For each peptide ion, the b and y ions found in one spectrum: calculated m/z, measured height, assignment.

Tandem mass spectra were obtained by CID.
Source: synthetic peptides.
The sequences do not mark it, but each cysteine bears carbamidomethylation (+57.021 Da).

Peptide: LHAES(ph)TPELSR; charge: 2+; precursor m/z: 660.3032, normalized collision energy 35
251.15   10000 b2
262.15   1200 y2
301.17   2600 y5^2
322.19   3101 b3
351.69   200 y6^2
375.24   1100 y3
451.23   2800 b4
499.71   100 y8^2
504.28   300 y4
529.73   700 b9^2
535.23   200 y9^2
573.25   300 b10^2
601.33   8198 y5
603.76   5400 y10^2
618.23   200 b5
702.38   3301 y6
719.28   1000 b6
816.33   100 b7
869.38   2000 y7
945.37   700 b8
998.42   700 y8
1058.46   1100 b9
1069.46   8701 y9
1145.49   300 b10

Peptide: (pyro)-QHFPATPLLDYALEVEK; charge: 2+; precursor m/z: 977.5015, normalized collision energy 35
375.22   500 y3
396.17   3401 b3
493.22   500 b4
494.77   100 b9^2
504.27   400 y4
540.28   100 y9^2
564.26   1300 b5
617.35   400 y5
645.35   200 y11^2
665.30   1100 b6
669.33   300 b12^2
688.39   600 y6
695.88   100 y12^2
731.40   100 y13^2
779.92   1200 y14^2
790.39   200 b14^2
839.93   200 b15^2
851.45   1300 y7
853.46   2800 y15^2
875.44   700 b8
904.45   100 b16^2
921.99   200 y16^2
966.48   900 y8
988.53   400 b9
1079.56   700 y9
1103.55   1100 b10
1192.65   400 y10
1266.62   300 b11
1289.70   10000 y11
1337.65   800 b12
1390.75   1801 y12
1450.74   700 b13
1461.78   300 y13
1558.84   5298 y14
1579.78   600 b14
1678.85   600 b15
1705.90   300 y15
1807.89   300 b16

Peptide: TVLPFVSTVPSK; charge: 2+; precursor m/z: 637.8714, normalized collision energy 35
201.12   1200 b2
234.14   100 y2
314.21   2200 b3
331.20   2500 y3
430.27   400 y4
481.27   3201 y9^2
531.31   300 y5
537.81   7100 y10^2
558.33   200 b5
618.35   900 y6
657.40   500 b6
717.41   300 y7
744.43   300 b7
845.48   200 b8
864.48   200 y8
944.55   1801 b9
961.54   10000 y9
1074.62   2200 y10